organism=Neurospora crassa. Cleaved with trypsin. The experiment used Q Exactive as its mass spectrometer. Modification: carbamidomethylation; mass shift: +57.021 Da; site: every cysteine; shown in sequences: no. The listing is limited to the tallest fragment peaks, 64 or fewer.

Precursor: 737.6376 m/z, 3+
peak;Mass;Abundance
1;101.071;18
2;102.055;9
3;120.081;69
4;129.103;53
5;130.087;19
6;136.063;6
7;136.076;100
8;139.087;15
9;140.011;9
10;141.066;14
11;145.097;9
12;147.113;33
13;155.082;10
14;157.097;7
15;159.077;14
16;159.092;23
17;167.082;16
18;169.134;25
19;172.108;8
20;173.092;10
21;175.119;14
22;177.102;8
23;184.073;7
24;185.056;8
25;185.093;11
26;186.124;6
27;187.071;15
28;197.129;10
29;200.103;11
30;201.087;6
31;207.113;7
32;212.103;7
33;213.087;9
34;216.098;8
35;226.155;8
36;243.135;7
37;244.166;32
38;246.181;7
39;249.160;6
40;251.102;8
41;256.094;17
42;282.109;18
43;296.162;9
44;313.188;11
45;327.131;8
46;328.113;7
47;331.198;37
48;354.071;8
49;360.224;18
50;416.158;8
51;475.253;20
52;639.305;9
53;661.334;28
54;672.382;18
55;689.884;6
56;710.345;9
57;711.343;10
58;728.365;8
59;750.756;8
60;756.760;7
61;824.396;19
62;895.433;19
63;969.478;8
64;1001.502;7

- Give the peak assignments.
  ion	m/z
y1 +K	147.113
y2 +V	246.181
y3 +N	360.224
y4 +D	475.253
y5 +W	661.334
y6 +Y	824.396
y7 +A	895.433
b2 +AD	187.071
b3 +S(+79.97)	354.071
y1-H2O	129.103
y1-NH3	130.087
b3-H3PO4	256.094
a2	159.077
internal-PDD	328.113
internal-WDN	416.158
imm(Q)	101.071
imm(Y)	136.076
imm(W)	159.092

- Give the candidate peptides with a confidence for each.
  ADS(+79.97)PDDTKDYQAYWDNVK (confidence 95%)

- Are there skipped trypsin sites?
  1 (after K8).

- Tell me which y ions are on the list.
  y1, y2, y3, y4, y5, y6 and y7.

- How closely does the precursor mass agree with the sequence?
  The theoretical value, m/z 737.6353, yields a relative error of +3.1 ppm.